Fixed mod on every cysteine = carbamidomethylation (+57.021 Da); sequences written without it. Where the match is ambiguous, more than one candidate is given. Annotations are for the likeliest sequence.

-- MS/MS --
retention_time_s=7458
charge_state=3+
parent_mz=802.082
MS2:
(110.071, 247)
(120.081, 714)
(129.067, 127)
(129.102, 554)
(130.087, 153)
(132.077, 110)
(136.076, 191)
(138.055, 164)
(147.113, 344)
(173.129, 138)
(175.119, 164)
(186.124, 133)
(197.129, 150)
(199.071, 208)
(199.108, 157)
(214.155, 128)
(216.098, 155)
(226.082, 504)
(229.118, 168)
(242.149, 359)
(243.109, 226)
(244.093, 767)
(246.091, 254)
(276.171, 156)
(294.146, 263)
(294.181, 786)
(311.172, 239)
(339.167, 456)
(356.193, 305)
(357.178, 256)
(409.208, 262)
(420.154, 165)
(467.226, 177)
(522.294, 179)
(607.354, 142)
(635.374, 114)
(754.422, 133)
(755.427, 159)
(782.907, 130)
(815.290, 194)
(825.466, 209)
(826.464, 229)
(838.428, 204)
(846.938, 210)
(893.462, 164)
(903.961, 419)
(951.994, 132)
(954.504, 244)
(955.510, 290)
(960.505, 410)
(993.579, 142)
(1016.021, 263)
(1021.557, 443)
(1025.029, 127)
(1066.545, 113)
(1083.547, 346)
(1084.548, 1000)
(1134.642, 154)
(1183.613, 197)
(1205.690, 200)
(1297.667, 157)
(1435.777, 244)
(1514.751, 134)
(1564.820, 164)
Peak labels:
| m/z | ion |
|---|---|
| 147.113 | y1 |
| 294.181 | y2 |
| 409.208 | y3 |
| 522.294 | y4 |
| 635.374 | y5 |
| 893.462 | y7 |
| 1021.557 | y8 |
| 1134.642 | y9 |
| 1205.690 | y10 |
| 1435.777 | y12 |
| 1564.820 | y13 |
| 782.907 | y13++ |
| 846.938 | y14++ |
| 903.961 | y15++ |
| 960.505 | y16++ |
| 244.093 | b2 |
| 357.178 | b3 |
| 129.102 | y1-H2O |
| 130.087 | y1-NH3 |
| 276.171 | y2-H2O |
| 838.428 | y14-NH3++ |
| 951.994 | y16-NH3++ |
| 1016.021 | y17-NH3++ |
| 226.082 | b2-H2O |
| 339.167 | b3-H2O |
| 467.226 | b4-H2O |
| 216.098 | a2 |
| 214.155 | int. LQ-CO |
| 229.118 | int. LD |
| 242.149 | int. LQ |
| 243.109 | int. NQ |
| 356.193 | int. NLQ |
| 120.081 | Imm-F |
Proposed peptides:
* ENLQLNQETEAIKEELLDFK | 0.99
Calculated monoisotopic mass: 2403.2169 Da
Share of listed intensity explained: 60%
Backbone bonds with an ion: 16 of 19
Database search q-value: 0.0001
Organism: Bos taurus
Measured neutral mass: 2403.224 Da

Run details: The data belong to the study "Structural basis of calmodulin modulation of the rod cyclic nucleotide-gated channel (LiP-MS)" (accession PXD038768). The sample originates from Bos taurus. Experimental condition: material: rod outer segment membranes. For digestion, trypsin was used. Spectra from Orbitrap Exploris 480, fragmentation method HCD.